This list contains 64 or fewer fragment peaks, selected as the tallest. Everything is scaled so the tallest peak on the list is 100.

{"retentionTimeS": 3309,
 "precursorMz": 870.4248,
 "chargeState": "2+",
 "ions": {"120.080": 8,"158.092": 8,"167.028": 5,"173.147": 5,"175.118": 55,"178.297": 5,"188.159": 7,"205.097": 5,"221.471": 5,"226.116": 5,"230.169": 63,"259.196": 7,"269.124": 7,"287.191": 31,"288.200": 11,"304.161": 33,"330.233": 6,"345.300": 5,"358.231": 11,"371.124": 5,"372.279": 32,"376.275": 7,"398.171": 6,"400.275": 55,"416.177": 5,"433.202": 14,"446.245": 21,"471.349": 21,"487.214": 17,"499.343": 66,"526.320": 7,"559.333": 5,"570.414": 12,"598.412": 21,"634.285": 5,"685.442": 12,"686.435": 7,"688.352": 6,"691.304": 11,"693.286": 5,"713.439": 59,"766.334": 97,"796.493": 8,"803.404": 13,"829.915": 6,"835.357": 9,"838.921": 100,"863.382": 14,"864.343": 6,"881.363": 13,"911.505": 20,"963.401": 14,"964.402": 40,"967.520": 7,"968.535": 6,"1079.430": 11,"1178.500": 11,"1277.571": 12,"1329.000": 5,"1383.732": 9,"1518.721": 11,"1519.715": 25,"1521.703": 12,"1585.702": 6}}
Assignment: [+229.1629]-GLVVDM[+15.9949]NGFEEER - secure, 99%
PTMs: a TMT 6/10/11-plex tag on the N-terminus and oxidation on M6; Formula: C71[13C]4H119N18[15N]O26S; Share of listed intensity explained: 54%; Bond coverage: 9 of 12; Protein's organism: Mus musculus; Neutral mass: 1738.835 Da; Stretches of unproven order: M6-N7, G8-E10
Peak annotations: 175.118 = y1, 304.161 = y2, 433.202 = y3, 766.334 = y6, 287.191 = b1, 400.275 = b2, 499.343 = b3, 598.412 = b4, 713.439 = b5, 158.092 = y1-NH3, 416.177 = y3-NH3, 691.304 = y5-H2O, 259.196 = a1, 372.279 = a2, 471.349 = a3, 570.414 = a4, 685.442 = a5, 205.097 = internal GF, 120.080 = imm(F), 230.169 = tag ion

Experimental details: Organisms in this study: Homo sapiens and Mus musculus. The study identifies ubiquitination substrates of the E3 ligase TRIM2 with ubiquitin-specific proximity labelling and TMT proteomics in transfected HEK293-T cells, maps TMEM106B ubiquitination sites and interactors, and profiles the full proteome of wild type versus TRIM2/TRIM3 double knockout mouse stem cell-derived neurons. Experimental condition: method: TMT isobaric labelling, high pH reversed-phase fractionation, nanoLC-MS/MS DDA; fraction: fraction 7. The proteins were cleaved with trypsin. Precursors were fragmented using HCD.